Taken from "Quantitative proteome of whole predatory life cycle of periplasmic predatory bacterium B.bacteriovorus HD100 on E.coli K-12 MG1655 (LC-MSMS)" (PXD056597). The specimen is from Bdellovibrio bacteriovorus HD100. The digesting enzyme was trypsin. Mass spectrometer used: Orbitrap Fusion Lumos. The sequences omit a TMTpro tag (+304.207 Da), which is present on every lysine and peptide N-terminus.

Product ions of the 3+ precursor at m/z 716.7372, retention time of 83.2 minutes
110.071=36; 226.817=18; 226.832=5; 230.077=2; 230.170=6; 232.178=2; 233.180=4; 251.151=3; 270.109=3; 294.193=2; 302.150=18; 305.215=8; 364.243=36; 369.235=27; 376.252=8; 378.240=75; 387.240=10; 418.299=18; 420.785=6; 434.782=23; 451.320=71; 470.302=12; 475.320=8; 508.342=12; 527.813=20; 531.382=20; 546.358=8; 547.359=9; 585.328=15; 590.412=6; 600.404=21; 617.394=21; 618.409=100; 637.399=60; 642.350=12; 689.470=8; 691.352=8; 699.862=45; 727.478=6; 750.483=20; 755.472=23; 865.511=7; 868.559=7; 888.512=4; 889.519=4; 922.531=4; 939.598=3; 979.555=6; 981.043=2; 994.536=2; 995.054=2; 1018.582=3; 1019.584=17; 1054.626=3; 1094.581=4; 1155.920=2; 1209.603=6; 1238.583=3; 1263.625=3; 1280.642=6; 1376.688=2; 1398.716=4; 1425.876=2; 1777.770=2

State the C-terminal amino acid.
Lysine, symbol K.

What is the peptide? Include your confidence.
1. LLSHLADDNDLWK 99%

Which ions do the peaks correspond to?
y1 451.320; y2 637.399; y3 750.483; y4 865.511; y5 979.555; y6 1094.581; y7 1209.603; y8 1280.642; b1 418.299; b2 531.382; b3 618.409; b4 755.472; b4++ 378.240; b5 868.559; b5++ 434.782; b6 939.598; b6++ 470.302; b7 1054.626; b7++ 527.813; b8++ 585.328; b9++ 642.350; b10 1398.716; b10++ 699.862; y8-NH3 1263.625; b3-H2O 600.404; b4-H2O++ 369.235; b10-NH3++ 691.352; a4 727.478; internal DN 230.077; internal HL 251.151; immonium H 110.071; whole tag 305.215

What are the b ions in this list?
b1, b2, b3, b4, b5, b6, b7, b8, b9 and b10.